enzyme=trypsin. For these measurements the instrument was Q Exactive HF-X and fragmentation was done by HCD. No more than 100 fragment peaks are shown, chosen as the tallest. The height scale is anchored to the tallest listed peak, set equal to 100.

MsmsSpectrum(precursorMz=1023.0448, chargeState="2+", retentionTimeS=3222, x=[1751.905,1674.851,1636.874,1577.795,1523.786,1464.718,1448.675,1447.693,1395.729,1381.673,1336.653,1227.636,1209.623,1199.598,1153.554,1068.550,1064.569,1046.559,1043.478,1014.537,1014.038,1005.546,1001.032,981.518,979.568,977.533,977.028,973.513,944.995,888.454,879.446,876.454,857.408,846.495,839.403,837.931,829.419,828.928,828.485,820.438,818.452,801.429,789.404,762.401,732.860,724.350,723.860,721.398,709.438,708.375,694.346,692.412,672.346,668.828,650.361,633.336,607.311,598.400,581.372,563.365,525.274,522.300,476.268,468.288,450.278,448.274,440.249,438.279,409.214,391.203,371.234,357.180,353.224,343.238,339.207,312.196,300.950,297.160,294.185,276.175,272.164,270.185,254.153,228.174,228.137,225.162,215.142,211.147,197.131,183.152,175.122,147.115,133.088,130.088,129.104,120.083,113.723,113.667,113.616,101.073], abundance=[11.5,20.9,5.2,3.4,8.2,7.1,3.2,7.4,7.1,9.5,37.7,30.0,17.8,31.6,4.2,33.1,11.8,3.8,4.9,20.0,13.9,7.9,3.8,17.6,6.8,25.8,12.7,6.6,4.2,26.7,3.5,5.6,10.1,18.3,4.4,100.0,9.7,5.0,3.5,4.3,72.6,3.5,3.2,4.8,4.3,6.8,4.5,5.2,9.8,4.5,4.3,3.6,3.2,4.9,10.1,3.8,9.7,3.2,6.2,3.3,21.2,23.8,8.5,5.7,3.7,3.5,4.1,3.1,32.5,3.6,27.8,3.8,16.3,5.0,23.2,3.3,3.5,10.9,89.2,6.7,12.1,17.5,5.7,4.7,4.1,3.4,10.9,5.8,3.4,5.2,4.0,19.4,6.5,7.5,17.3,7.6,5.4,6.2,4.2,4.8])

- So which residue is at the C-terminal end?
  K, lysine.

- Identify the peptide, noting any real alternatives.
  VGITPLQHMSYPAQLDFK, probability 0.99

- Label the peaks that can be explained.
  imm. Q = 101.073 | imm. F = 120.083 | a2 = 129.104 | y1-NH3 = 130.088 | y1 = 147.115 | internal PL-CO = 183.152 | internal IT-H2O = 197.131 | internal PL = 211.147 | internal IT = 215.142 | internal GIT-H2O = 254.153 | b3 = 270.185 | internal GIT = 272.164 | y2-H2O = 276.175 | y2 = 294.185 | internal PAQ = 297.160 | internal ITP = 312.196 | internal PLQ = 339.207 | a4 = 343.238 | b4-H2O = 353.224 | internal QLD = 357.180 | b4 = 371.234 | y3-H2O = 391.203 | y3 = 409.214 | b5-H2O = 450.278 | b5 = 468.288 | internal PLQH = 476.268 | y4 = 522.300 | internal PAQLD = 525.274 | b6-H2O = 563.365 | b6 = 581.372 | internal PLQHM = 607.311 | y5-NH3 = 633.336 | y5 = 650.361 | y11^2 = 668.828 | internal PAQLDF = 672.346 | b7-NH3 = 692.412 | internal PLQHMS = 694.346 | b7 = 709.438 | y6 = 721.398 | y12-H2O^2 = 723.860 | y12-NH3^2 = 724.350 | y12^2 = 732.860 | b14^2 = 762.401 | y13^2 = 789.404 | y7-NH3 = 801.429 | y7 = 818.452 | b8-H2O = 828.485 | y14-H2O^2 = 828.928 | y14-NH3^2 = 829.419 | y14^2 = 837.931 | b8 = 846.495 | b16^2 = 876.454 | y15-H2O^2 = 879.446 | y15^2 = 888.454 | y16^2 = 944.995 | y17^2 = 973.513 | b9 = 977.533 | y8 = 981.518 | prec-H2O^2 = 1014.038 | prec-NH3^2 = 1014.537 | b10-H2O = 1046.559 | b10 = 1064.569 | y9 = 1068.550 | y10 = 1199.598 | b11-H2O = 1209.623 | b11 = 1227.636 | y11 = 1336.653 | b13 = 1395.729 | y12-NH3 = 1447.693 | y12 = 1464.718 | b14 = 1523.786 | y13 = 1577.795 | b15 = 1636.874 | y14 = 1674.851 | b16 = 1751.905

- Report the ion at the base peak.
  m/z 837.931 corresponds to y14^2, i.e. the last 14 residues (PLQHMSYPAQLDFK), charge 2+.